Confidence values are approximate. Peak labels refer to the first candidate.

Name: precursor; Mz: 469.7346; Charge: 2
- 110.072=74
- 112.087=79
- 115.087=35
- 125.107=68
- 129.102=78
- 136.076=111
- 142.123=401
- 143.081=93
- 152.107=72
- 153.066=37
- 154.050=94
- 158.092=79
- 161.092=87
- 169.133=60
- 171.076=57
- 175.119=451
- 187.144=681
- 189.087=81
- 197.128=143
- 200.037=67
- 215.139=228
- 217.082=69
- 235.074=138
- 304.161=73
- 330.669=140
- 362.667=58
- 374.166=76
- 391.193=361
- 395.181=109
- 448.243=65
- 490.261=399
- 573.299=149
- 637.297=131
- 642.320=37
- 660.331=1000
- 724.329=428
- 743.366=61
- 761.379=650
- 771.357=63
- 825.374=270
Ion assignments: 175.119 y1+, 304.161 y2+, 391.193 y3+, 490.261 y4+, 637.297 y5+, 724.329 y6+, 362.667 y6++, 825.374 y7+, 215.139 b2+, 158.092 y1-NH3+, 374.166 y3-NH3+, 573.299 y5-CH4SO+, 660.331 y6-CH4SO+, 330.669 y6-CH4SO++, 761.379 y7-CH4SO+, 197.128 b2-H2O+, 187.144 a2+, 161.092 int TS-CO, 171.076 int TS-H2O, 189.087 int TS, 217.082 int SE, 235.074 int SM[Oxidation], 112.087 Imm-R-NH3
Best match: ITSM[Oxidation]VSER 0.99
Molecular formula: C37H67N11O15S; Calculated mass: 937.4539 Da; Cleavages seen: 7 of 7; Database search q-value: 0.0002; From protein: Isoleucine--tRNA ligase (ileS, Q5N1G1); Location: 453-460; Observed mass: 937.455 Da; Order not fixed by the main ion series: none

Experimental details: Sample organism: Synechococcus elongatus PCC 7942 = FACHB-805. Sample conditions: strain: PCC 7942; material: isolated thylakoid membranes; genotype: wild type; medium: BG11; treatment: growth light (40 µmol photons m-2 s-1); time: 14 days. Digestion: trypsin. Tandem mass spectra were obtained on Q Exactive.